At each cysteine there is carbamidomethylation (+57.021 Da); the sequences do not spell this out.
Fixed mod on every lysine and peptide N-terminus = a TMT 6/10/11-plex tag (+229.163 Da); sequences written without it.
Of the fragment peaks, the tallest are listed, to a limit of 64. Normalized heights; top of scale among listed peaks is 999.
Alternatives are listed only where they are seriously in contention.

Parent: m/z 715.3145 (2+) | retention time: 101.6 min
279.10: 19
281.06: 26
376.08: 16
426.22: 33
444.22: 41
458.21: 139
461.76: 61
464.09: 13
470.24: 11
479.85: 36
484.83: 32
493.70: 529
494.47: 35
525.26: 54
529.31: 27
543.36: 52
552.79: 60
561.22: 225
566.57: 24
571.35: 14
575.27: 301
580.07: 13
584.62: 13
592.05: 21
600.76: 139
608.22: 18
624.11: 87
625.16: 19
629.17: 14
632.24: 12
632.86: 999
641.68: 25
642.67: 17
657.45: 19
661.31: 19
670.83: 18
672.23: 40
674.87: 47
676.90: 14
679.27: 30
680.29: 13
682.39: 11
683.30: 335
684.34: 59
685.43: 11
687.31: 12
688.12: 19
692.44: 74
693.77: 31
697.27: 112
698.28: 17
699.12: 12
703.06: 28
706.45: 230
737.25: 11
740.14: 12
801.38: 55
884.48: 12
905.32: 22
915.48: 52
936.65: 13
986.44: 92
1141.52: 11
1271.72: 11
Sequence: GTHM(+15.99)ENAYDF, probability 99%
Modified residues: oxidation on M4; Elemental formula: C59[13C]4H89N14[15N]O21S; Monoisotopic mass: 1428.6183 Da; Mass error: -2.7 ppm; Intensity explained: 57%; Backbone bonds with an ion: 7 of 9; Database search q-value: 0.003; Protein match: Hydroxymethylglutaryl-CoA synthase, mitochondrial (Hmgcs2, P22791); Location: 232-241; Peptide ends: one end was not made by the enzyme; Residues the ladder does not order: G1-H3
Fragment annotation:
ion	m/z
y2	281.06
y3-H2O	426.22
y3	444.22
b6++	458.21
b7++	493.70
b3	525.26
b8++	575.27
b9++	632.86
b4	672.23
prec-H2O++	706.45
b5	801.38
y7	905.32
b6	915.48
b7	986.44

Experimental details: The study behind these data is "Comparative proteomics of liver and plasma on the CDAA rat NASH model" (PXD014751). The analysed material came from Rattus norvegicus. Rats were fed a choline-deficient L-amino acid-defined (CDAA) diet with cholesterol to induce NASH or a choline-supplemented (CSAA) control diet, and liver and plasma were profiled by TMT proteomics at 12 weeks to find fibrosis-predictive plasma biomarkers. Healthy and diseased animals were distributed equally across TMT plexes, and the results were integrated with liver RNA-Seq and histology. Experimental condition: strain: Han Wistar (RjHan:WI); time: 12 weeks on diet; diet: CDAA and CSAA animals mixed in one TMT plex. Digestion: trypsin. Instrument: Orbitrap Fusion Lumos (fragmentation by CID). MS2 resolution: low (0.5 m/z tolerance).